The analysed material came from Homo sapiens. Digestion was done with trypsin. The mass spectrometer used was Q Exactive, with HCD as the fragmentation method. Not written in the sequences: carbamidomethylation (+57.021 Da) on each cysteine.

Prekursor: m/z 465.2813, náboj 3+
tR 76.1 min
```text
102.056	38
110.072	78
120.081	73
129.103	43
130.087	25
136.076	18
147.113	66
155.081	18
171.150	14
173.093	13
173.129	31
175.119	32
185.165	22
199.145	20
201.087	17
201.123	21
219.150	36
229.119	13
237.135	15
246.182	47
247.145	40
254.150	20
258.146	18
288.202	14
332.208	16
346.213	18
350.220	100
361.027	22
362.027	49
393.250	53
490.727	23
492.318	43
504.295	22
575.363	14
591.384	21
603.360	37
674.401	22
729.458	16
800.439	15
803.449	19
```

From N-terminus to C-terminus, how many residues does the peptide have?
Residues: 13.

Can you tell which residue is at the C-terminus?
It is lysine (K).

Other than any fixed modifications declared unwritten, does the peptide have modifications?
No, none.

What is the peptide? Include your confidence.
{"LVHPGVAEVVFVK": "99%"}

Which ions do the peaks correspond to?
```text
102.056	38 [imm. E]
110.072	78 [imm. H]
120.081	73 [imm. F]
129.103	43 [y(1)-H2O]
130.087	25 [y(1)-NH3]
136.076	18 [unassigned]
147.113	66 [y(1)]
155.081	18 [PG internal]
171.150	14 [VV-CO internal]
173.093	13 [AE-CO internal]
173.129	31 [unassigned]
175.119	32 [unassigned]
185.165	22 [a(2)]
199.145	20 [VV internal]
201.087	17 [AE internal]
201.123	21 [EV-CO internal]
219.150	36 [VF-CO internal]
229.119	13 [EV internal]
237.135	15 [VH internal]
246.182	47 [y(2)]
247.145	40 [VF internal]
254.150	20 [PGV internal]
258.146	18 [unassigned]
288.202	14 [unassigned]
332.208	16 [b(3)-H2O]
346.213	18 [VVF internal]
350.220	100 [b(3)]
361.027	22 [unassigned]
362.027	49 [unassigned]
393.250	53 [y(3)]
490.727	23 [unassigned]
492.318	43 [y(4)]
504.295	22 [b(5)]
575.363	14 [unassigned]
591.384	21 [y(5)]
603.360	37 [b(6)]
674.401	22 [b(7)]
729.458	16 [unassigned]
800.439	15 [unassigned]
803.449	19 [b(8)]
```